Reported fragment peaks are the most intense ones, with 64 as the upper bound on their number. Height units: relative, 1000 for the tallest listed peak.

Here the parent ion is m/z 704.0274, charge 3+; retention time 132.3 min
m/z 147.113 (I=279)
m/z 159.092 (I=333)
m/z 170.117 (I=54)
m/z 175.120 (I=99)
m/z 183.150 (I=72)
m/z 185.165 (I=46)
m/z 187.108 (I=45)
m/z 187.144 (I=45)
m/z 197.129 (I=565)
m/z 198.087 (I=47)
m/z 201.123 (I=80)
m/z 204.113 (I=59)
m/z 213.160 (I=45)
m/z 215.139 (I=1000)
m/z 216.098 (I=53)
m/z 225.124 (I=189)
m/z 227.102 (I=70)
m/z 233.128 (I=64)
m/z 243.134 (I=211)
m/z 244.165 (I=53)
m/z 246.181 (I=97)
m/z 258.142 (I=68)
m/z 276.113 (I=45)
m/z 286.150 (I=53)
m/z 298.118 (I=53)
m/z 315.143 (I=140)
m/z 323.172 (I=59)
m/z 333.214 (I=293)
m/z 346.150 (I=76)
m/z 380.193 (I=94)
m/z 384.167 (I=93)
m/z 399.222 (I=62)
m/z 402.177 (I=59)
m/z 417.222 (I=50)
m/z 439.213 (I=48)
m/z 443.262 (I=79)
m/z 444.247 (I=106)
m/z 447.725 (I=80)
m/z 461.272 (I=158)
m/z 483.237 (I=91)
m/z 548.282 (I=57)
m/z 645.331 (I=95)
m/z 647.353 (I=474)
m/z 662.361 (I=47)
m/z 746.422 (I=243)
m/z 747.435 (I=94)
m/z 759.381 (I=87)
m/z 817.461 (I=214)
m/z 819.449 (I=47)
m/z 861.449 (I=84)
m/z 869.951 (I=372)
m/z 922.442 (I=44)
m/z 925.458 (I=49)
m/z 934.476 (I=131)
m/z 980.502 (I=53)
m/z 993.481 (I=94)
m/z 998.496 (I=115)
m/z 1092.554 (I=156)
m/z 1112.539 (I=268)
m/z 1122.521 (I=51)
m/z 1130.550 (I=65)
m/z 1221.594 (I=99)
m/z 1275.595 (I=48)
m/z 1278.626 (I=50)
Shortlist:
* EIEPYRLDNYAVWQSVK (0.99)
Molecular formula: C97H144N24O29
Intensity explained: 63%
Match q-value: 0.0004
Organism: Caenorhabditis elegans
Measured neutral mass: 2109.060 Da
Residues whose order the peaks leave open: E1-I2, P4-N9
Explained peaks: 147.113 = y1 +K | 246.181 = y2 +V | 333.214 = y3 +S | 461.272 = y4 +Q | 647.353 = y5 +W | 746.422 = y6 +V | 817.461 = y7 +A | 869.951 = y14²⁺ | 934.476 = y15²⁺ +E | 243.134 = b2 +EI | 1130.550 = b9 | 443.262 = y4-H2O | 444.247 = y4-NH3 | 925.458 = y15-H2O²⁺ | 225.124 = b2-H2O | 998.496 = b8-H2O | 1112.539 = b9-H2O | 1275.595 = b10-H2O | 215.139 = a2 | 187.108 = internal SV | 198.087 = internal QS-H2O | 216.098 = internal QS | 227.102 = internal EP | 384.167 = internal WQS-H2O | 402.177 = internal WQS | 548.282 = internal YRLD | 759.381 = internal PYRLDN | 159.092 = immonium W

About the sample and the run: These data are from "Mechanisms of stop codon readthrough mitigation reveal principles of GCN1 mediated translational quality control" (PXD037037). Species listed for the study: Caenorhabditis elegans and Homo sapiens. The protease used was trypsin. MS/MS on Q Exactive HF, fragmentation by HCD.